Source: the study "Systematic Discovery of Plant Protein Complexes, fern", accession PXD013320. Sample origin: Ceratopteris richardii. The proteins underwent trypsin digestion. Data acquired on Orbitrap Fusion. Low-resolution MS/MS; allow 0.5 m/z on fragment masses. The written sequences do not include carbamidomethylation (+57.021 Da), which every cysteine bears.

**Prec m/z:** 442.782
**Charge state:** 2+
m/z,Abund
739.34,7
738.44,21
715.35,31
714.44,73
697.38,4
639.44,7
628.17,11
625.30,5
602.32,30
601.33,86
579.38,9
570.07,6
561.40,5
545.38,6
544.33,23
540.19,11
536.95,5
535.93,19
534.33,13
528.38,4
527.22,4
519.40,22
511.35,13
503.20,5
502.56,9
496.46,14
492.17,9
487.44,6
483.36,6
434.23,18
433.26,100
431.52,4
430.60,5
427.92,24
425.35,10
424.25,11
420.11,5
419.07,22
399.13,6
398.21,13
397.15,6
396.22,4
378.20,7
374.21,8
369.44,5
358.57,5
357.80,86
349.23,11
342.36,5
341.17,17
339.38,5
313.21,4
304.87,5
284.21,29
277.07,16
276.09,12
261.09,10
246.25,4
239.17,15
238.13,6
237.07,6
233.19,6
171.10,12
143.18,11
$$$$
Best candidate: GLLGGLQVK
Confidence: high
Mods: none; Formula: C40H73N11O11; Theoretical neutral mass: 883.5491 Da; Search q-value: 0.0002; From protein: Thioredoxin reductase (KP509_03G026700, A0A8T2V5L0)
Peak annotations: 246.25 is y2, 374.21 is y3, 487.44 is y4, 544.33 is y5, 601.33 is y6, 714.44 is y7, 357.80 is y7(2+), 171.10 is b2, 284.21 is b3, 341.17 is b4, 398.21 is b5, 511.35 is b6, 639.44 is b7, 738.44 is b8, 527.22 is y5-NH3, 697.38 is y7-NH3, 143.18 is a2, 313.21 is a4, 483.36 is a6, 545.38 is y5+i, 602.32 is y6+i, 715.35 is y7+i, 739.34 is b8+i